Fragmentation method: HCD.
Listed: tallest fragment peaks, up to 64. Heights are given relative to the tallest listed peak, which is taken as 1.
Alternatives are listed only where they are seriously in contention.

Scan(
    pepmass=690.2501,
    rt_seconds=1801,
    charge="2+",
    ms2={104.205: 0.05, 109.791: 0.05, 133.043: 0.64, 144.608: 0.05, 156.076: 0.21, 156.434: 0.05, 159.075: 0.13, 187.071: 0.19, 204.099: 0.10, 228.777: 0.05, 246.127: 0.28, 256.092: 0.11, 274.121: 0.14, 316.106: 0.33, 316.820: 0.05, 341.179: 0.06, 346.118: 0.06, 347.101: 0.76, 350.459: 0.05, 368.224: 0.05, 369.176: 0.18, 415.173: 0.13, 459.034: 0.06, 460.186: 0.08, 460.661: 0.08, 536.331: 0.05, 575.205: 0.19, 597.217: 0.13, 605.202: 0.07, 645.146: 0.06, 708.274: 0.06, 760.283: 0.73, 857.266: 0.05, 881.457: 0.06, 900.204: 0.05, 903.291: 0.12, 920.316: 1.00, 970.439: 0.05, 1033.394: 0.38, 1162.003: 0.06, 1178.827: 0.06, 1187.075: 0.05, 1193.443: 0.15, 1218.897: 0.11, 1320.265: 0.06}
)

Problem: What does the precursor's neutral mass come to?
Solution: 1378.486 Da, calculated as (m/z − 1.00728) × 2.

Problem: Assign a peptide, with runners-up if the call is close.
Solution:
  GEC(+57.02)LC(+57.02)GQC(+57.02)VC(+57.02)H, 0.99

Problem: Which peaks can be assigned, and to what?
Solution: 133.043 -> imm C(cam), 156.076 -> y(1), 159.075 -> a(2), 187.071 -> b(2), 246.127 -> int. C(+57.02)L-CO, 274.121 -> int. C(+57.02)L, 316.106 -> y(2), 346.118 -> int. C(+57.02)GQ, 347.101 -> b(3), 415.173 -> y(3), 460.186 -> b(4), 460.661 -> y(7)(2+), 575.205 -> y(4), 597.217 -> y(9)(2+), 760.283 -> y(6), 903.291 -> y(7)-NH3, 920.316 -> y(7), 1033.394 -> y(8)